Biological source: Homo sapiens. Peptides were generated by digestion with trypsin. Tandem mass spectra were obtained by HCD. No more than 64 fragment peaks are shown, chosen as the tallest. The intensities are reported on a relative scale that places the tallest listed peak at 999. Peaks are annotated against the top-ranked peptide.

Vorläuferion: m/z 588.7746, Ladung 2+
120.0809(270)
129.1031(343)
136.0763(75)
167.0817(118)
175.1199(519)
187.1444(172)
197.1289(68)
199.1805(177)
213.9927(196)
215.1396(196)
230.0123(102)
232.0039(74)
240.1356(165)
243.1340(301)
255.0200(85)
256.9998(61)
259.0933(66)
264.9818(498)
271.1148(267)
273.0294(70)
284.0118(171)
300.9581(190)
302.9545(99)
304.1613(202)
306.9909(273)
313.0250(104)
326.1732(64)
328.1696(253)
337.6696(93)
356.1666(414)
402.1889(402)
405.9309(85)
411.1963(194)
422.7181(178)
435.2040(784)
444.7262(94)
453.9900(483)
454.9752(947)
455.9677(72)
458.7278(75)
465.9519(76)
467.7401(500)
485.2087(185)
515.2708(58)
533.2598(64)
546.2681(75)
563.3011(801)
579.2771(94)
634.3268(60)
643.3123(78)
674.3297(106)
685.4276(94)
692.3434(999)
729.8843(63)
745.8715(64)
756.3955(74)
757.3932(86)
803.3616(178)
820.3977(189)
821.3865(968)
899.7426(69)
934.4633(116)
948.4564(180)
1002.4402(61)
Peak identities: 175.12 = y1; 215.14 = internal IE-CO; 243.13 = internal IE; 259.09 = internal EE; 304.16 = y2; 328.17 = a3; 337.67 = y5-H2O 2+; 356.17 = b3; 402.19 = y6-H2O 2+; 411.20 = y6 2+; 435.20 = y3; 467.74 = y7 2+; 485.21 = b4; 533.26 = y8 2+; 546.27 = y4-NH3; 563.30 = y4; 674.33 = y5-H2O; 692.34 = y5; 821.39 = y6; 934.46 = y7; 1002.44 = b8
Shortlist: {"(pyro)-QMIEEKMER": "secure, 99%"}
Modifications: cyclisation to pyroglutamate on the N-terminus | Elemental formula: C48H81N13O17S2 | Precursor mass error: +2.7 ppm | Bonds covered: 8 of 8 | Protein match: Complexin-4 (CPLX4, Q7Z7G2) | Protein's organism: Homo sapiens | Observed mass: 1175.535 Da